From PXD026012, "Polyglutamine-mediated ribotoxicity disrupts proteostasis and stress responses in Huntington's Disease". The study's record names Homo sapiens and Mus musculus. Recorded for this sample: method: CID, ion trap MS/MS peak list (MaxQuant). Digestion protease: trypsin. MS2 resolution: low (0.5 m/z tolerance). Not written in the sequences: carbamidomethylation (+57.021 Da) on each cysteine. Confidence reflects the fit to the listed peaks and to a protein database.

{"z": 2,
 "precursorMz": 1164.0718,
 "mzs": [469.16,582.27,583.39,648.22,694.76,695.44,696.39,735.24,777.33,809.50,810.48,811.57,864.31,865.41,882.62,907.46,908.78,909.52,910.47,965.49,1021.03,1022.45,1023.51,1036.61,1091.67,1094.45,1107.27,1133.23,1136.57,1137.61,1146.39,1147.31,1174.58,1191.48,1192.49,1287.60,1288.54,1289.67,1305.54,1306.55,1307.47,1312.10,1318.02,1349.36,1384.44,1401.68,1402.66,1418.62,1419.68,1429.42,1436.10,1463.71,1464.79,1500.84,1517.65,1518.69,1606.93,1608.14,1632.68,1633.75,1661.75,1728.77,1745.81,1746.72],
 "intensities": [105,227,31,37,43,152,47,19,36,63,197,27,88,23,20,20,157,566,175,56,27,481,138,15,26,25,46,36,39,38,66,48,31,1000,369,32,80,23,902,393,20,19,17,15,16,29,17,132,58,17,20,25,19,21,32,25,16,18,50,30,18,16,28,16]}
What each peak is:
* 648.22 = y5
* 777.33 = y6
* 864.31 = y7
* 965.49 = y8
* 1094.45 = y9
* 1191.48 = y10
* 1305.54 = y11
* 1418.62 = y12
* 1517.65 = y13
* 1632.68 = y14
* 1745.81 = y15
* 1107.27 = y19²⁺
* 469.16 = b4
* 582.27 = b5
* 695.44 = b6
* 810.48 = b7
* 909.52 = b8
* 1022.45 = b9
* 1136.57 = b10
* 1463.71 = b13
* 1174.58 = y10-NH3
* 1287.60 = y11-H2O
* 1288.54 = y11-NH3
* 1401.68 = y12-NH3
* 1728.77 = y15-NH3
* 583.39 = b5 13C
* 696.39 = b6 13C
* 811.57 = b7 13C
* 865.41 = y7 13C
* 910.47 = b8 13C
* 1023.51 = b9 13C
* 1192.49 = y10 13C
* 1289.67 = y11-NH3 13C
* 1306.55 = y11 13C
* 1402.66 = y12-NH3 13C
* 1419.68 = y12 13C
* 1464.79 = b13 13C
* 1518.69 = y13 13C
* 1633.75 = y14 13C
* 1746.72 = y15 13C
Best hit: [Carbamyl]-ALQLILDVLNPETSEDENDR
Certainty: 0.90
Next best: none
Molecular formula: C97H159N27O39
Calculated mass: 2326.1288 Da
Mass error: +0.1 ppm
Cleavages seen: 13 of 19
From protein: Myb-binding protein 1A (MYBBP1A, Q9BQG0)
Taxon: Homo sapiens
Neutral mass: 2326.129 Da